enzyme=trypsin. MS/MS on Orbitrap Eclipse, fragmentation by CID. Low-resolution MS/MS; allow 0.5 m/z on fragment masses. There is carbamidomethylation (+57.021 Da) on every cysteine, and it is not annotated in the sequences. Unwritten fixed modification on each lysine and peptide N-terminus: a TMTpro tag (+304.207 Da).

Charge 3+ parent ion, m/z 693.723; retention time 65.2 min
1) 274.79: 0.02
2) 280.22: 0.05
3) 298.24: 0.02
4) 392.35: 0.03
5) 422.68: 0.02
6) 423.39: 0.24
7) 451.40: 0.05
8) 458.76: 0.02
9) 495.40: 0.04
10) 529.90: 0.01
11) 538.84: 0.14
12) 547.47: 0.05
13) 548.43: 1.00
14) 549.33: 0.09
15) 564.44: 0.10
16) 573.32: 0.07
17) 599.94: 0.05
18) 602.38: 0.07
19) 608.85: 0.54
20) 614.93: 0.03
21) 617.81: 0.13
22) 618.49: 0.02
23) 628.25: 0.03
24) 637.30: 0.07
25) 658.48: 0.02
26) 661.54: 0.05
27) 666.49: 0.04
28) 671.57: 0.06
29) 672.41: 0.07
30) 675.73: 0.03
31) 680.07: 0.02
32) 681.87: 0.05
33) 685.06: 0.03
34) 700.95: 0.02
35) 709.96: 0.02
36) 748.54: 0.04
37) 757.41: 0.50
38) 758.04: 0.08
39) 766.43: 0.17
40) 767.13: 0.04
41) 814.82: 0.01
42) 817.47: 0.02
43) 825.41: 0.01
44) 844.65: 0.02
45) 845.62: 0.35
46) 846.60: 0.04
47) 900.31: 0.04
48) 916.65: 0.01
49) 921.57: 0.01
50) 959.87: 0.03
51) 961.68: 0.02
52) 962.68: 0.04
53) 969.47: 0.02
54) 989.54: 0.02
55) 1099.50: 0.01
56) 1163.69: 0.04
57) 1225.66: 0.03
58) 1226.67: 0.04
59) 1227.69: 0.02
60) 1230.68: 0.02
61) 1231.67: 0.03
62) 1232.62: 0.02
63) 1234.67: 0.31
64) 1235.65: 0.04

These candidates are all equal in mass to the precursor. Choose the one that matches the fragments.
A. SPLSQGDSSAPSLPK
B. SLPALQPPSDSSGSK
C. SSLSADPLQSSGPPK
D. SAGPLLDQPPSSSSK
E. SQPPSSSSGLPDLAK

(A)
Tally of matched b and y ions: 16 for A, 6 for B, 7 for C, 7 for D and 5 for E.

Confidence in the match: very strong
Labelled peaks:
| m/z | ion |
|---|---|
| 274.79 | y2++ |
| 392.35 | b1+ |
| 423.39 | y5++ |
| 451.40 | y1+ |
| 495.40 | b7++ |
| 538.84 | b8++ |
| 548.43 | y2+ |
| 549.33 | y2+ 13C |
| 573.32 | b9-H2O++ |
| 602.38 | b3+ |
| 608.85 | b10-H2O++ |
| 617.81 | b10++ |
| 661.54 | y3+ |
| 666.49 | b11++ |
| 709.96 | b12++ |
| 748.54 | y4+ |
| 757.41 | b13-H2O++ |
| 766.43 | b13++ |
| 817.47 | b5+ |
| 844.65 | y14++ |
| 845.62 | y5+ |
| 916.65 | y6+ |
| 989.54 | b7+ |
| 1163.69 | b9+ |
| 1234.67 | b10+ |
| 1235.65 | b10+ 13C |